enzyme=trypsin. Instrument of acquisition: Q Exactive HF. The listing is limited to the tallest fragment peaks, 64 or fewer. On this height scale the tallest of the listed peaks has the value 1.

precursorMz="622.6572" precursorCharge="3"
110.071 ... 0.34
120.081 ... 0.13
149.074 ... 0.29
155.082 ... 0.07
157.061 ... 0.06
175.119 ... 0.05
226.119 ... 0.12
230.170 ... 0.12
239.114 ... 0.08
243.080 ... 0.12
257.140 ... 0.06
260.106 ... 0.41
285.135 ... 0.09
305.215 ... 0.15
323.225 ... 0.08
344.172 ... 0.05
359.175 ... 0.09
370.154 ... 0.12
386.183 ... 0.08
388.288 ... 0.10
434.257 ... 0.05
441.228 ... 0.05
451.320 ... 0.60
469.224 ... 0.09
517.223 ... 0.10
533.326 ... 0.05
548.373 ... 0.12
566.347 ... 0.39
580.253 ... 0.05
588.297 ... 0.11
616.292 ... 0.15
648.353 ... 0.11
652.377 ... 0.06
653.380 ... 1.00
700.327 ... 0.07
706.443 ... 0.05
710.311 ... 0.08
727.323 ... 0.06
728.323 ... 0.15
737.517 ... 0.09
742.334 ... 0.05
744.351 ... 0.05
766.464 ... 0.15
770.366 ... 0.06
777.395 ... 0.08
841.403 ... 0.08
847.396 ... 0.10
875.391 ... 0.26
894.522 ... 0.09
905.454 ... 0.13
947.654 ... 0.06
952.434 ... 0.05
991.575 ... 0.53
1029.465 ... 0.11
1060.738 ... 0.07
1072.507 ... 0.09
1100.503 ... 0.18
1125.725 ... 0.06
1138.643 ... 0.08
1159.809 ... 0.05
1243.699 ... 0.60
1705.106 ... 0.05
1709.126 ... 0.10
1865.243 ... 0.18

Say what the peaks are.
451.32: y1 +K[TMTpro], 566.35: y2 +D, 653.38: y3 +S, 766.46: y4 +I, 894.52: y6 +GA, 991.58: y7 +P, 1138.64: y8 +F, 260.11: b2 +MQ, 359.18: b3 +V, 728.32: b6 +MTH, 875.39: b7 +F, 1029.47: b9 +PG, 1100.50: b10 +A, 243.08: b2-NH3, 710.31: b6-H2O, 700.33: a6, 847.40: a7, 1072.51: a10, 155.08: internal PG, 226.12: internal PGA, 239.11: internal TH, 257.14: internal HF-CO, 285.14: internal HF, 370.15: internal MTH, 386.18: internal THF, 469.22: internal VMTH, 517.22: internal MTHF, 110.07: Imm-H, 120.08: Imm-F, 305.22: intact tag

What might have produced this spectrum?
MQVMTHFPGAISDK[TMTpro] - 99%

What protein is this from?
D-beta-hydroxybutyrate dehydrogenase, mitochondrial (Bdh1, P29147), residues 326 to 339.

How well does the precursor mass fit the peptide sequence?
The error is -0.1 ppm, given a calculated m/z of 622.6573.